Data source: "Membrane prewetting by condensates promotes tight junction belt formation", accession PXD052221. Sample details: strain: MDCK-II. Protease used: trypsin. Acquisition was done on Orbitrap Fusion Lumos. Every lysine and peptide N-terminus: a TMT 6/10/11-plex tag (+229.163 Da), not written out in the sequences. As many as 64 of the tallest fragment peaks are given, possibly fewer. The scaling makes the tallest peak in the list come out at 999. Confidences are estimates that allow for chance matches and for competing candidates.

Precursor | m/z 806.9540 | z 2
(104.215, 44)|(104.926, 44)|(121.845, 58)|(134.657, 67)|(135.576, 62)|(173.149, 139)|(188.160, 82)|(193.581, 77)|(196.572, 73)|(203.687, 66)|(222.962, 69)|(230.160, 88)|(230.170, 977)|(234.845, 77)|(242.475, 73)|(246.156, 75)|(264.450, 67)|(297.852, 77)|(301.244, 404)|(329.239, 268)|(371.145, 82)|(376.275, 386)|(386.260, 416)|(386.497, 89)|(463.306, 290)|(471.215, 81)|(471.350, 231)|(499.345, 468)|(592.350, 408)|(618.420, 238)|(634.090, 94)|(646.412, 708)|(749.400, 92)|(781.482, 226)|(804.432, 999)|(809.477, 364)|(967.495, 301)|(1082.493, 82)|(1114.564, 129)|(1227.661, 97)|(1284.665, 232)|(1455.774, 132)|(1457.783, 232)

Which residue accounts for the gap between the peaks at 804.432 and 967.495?
They sit 163.063 apart, and that matches tyrosine (Y) (residue mass 163.063).

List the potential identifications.
VGLFYPDESK
ID confidence: 0.99

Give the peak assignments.
| m/z | ion |
|---|---|
| 376.275 | y1 |
| 463.306 | y2 |
| 592.350 | y3 |
| 804.432 | y5 |
| 967.495 | y6 |
| 1114.564 | y7 |
| 1284.665 | y9 |
| 329.239 | b1 |
| 386.260 | b2 |
| 499.345 | b3 |
| 646.412 | b4 |
| 809.477 | b5 |
| 301.244 | a1 |
| 471.350 | a3 |
| 618.420 | a4 |
| 781.482 | a5 |
| 230.170 | intact tag |

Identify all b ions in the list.
b1, b2, b3, b4 and b5.